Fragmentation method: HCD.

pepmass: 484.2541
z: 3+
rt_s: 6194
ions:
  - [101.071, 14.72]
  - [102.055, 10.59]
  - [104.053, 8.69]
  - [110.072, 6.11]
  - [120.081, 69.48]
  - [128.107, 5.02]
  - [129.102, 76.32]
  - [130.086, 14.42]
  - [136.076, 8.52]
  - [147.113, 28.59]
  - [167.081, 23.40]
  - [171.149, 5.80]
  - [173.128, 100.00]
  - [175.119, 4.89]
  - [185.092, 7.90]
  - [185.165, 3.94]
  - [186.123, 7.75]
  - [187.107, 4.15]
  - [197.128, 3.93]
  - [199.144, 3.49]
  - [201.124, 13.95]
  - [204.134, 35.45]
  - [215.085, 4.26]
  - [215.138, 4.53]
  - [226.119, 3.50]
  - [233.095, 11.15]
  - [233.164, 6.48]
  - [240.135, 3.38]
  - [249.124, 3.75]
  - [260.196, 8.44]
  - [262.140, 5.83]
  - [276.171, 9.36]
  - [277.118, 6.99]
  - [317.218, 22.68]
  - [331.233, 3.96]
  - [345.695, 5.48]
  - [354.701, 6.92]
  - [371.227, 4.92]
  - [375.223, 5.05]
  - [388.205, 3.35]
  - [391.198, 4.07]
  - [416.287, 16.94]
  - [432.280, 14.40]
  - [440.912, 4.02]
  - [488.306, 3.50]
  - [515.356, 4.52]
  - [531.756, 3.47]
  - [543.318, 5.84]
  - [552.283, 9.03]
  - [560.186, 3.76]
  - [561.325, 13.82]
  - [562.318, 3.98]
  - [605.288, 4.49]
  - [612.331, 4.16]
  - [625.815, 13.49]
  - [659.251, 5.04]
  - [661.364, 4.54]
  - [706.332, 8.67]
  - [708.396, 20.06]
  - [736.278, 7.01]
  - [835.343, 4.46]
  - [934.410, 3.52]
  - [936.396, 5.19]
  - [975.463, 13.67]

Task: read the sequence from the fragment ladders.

Precursor (3+) at m/z 484.2541: neutral mass 1449.740 Da.

We read the y series from the C-terminus, starting from water plus a proton (19.018):
y1 147.113: +128.095 = K
y2 204.134: +57.021 = G
y3 317.218: +113.084 = L/I
y4 416.287: +99.069 = V
y5 515.356: +99.069 = V
y 975.463: +460.107 = a stretch that the mass alone does not identify
Going from the last y ion to the whole peptide (MH+): 475.28 = a stretch that the mass alone does not identify

The b ions, taken from the N-terminus, build up from a proton (1.007):
b2 201.124: +200.117 = a gap that could be L/I + S, or T + V
b 936.396: +735.272 = a stretch that the mass alone does not identify

Across the two ladders, b 201.124 to the complement of y 975.463: 275.17 = a gap that could be F + K

The steps fix [gap 200.117][gap 275.17][gap 460.107]VVLGK, where a mass stands for residues that they leave open. Any L could be I.

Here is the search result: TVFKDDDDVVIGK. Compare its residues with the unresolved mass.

200.117 Da is TV, whose residues add up to 200.116.
275.17 Da is FK, whose residues add up to 275.163.
460.107 Da is DDDD, whose residues add up to 460.108.
The whole peptide comes to 1449.735 Da, against 1449.740 measured.

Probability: 99%
Fragment annotation: [(120.081, "imm F"), (129.102, "y1-H2O+"), (130.086, "y1-NH3+"), (147.113, "y1+"), (171.149, "int(VV-CO)"), (173.128, "a2+"), (186.123, "y2-H2O+"), (187.107, "y2-NH3+"), (199.144, "int(VV)"), (201.124, "b2+"), (204.134, "y2+"), (276.171, "int(FK)"), (317.218, "y3+"), (391.198, "int(FKD)"), (416.287, "y4+"), (515.356, "y5+"), (552.283, "y10++"), (625.815, "y11++"), (936.396, "b8+"), (975.463, "y9+")]